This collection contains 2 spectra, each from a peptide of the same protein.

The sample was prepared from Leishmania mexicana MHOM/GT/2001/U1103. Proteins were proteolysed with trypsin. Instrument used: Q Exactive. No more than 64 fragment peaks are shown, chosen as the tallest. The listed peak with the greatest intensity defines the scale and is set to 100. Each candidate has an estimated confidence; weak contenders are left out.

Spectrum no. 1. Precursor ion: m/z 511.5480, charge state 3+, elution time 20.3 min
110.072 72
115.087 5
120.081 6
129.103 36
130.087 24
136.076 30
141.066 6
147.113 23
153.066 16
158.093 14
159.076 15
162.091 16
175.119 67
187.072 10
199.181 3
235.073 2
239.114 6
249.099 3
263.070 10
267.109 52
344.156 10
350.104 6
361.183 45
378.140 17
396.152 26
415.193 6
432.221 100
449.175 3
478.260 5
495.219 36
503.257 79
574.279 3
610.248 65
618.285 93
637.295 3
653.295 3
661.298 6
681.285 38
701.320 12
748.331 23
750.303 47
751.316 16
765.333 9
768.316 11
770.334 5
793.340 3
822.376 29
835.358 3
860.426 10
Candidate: HEEVDASM[Oxidation]DAAGER (prob. 99%)
Annotated peaks:
| m/z | ion |
|---|---|
| 432.221 | y4 |
| 618.285 | y6 |
| 503.257 | y5 |
| 110.072 | H immonium |
| 175.119 | y1 |
| 610.248 | b5 |
| 267.109 | b2 |
| 750.303 | b7-H2O |
| 361.183 | y3 |
| 681.285 | b6 |
| 495.219 | b4 |
| 396.152 | b3 |
| 378.140 | b3-H2O |
| 159.076 | int(AS) |
| 158.093 | y1-NH3 |
| 701.320 | y7-CH4SO |
| 768.316 | b7 |
| 263.070 | int(M[Oxidation]D) |
| 187.072 | int(DA) |
| 344.156 | y3-NH3 |
| 350.104 | int(SM[Oxidation]D) |
| 239.114 | a2 |
| 415.193 | y4-NH3 |
| 141.066 | int(AS-H2O) |
| 249.099 | b2-H2O |
| 449.175 | b8-H2O++ |
| 235.073 | int(SM[Oxidation]) |

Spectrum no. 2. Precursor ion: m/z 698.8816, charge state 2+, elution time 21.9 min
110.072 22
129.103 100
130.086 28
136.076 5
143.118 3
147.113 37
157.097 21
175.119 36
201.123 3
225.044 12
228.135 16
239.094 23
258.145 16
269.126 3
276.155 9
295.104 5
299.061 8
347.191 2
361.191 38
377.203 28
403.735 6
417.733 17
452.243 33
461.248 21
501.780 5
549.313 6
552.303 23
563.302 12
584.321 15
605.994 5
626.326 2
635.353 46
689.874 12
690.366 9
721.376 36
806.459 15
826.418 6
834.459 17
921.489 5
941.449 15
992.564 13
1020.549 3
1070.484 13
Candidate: ERVAQHISVTEK (prob. 99%)
Annotated peaks:
| m/z | ion |
|---|---|
| 129.103 | y1-H2O |
| 361.191 | b6++ |
| 147.113 | y1 |
| 721.376 | b6 |
| 452.243 | b8-H2O++ |
| 377.203 | y3 |
| 130.086 | y1-NH3 |
| 552.303 | b10-H2O++ |
| 110.072 | H immonium |
| 461.248 | b8++ |
| 834.459 | b7 |
| 417.733 | b7++ |
| 258.145 | y2-H2O |
| 584.321 | b5 |
| 806.459 | a7 |
| 563.302 | y5 |
| 689.874 | parent-H2O++ |
| 690.366 | parent-NH3++ |
| 276.155 | y2 |
| 921.489 | b8 |
| 501.780 | b9-H2O++ |
| 269.126 | b2-NH3 |
| 201.123 | int(IS) |

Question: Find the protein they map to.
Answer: Uncharacterized protein (LMXM_23_0640, E9AW79).

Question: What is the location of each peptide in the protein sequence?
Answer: HEEVDASMDAAGER (33-46), ERVAQHISVTEK (45-56).

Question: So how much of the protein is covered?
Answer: Sequence coverage is 4% (24 of 608 residues).